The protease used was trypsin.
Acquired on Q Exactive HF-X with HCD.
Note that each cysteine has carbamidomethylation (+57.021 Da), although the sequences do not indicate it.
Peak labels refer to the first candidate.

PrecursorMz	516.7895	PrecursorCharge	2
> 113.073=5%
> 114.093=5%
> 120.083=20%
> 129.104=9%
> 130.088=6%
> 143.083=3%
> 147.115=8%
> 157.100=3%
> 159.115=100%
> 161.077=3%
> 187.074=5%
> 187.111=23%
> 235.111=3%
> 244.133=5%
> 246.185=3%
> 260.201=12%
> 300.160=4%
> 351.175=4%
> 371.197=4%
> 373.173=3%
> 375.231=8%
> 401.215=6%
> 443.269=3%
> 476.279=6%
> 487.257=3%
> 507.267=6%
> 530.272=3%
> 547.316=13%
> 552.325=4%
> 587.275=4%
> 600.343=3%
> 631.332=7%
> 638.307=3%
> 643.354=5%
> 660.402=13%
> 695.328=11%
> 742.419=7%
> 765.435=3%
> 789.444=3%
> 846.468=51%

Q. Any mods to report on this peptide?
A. No, none to report.

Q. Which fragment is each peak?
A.
* 147.115 = y1+
* 260.201 = y2+
* 375.231 = y3+
* 476.279 = y4+
* 547.316 = y5+
* 660.402 = y6+
* 789.444 = y7+
* 846.468 = y8+
* 187.111 = b2+
* 244.133 = b3+
* 373.173 = b4+
* 129.104 = y1-H2O+
* 130.088 = y1-NH3+
* 159.115 = a2+
* 157.100 = internal VG
* 187.074 = internal GE
* 300.160 = internal GEI
* 371.197 = internal GEIA

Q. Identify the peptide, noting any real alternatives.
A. SVGEIATDLK, 99%

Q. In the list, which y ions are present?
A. y1, y2, y3, y4, y5, y6, y7 and y8.

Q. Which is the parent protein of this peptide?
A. Putative hydrolase, walJ (BTBSAS_50035, A0A2X0RMB4, Brochothrix thermosphacta), residues 107 to 116; the same sequence is also encoded elsewhere (other genes: 1).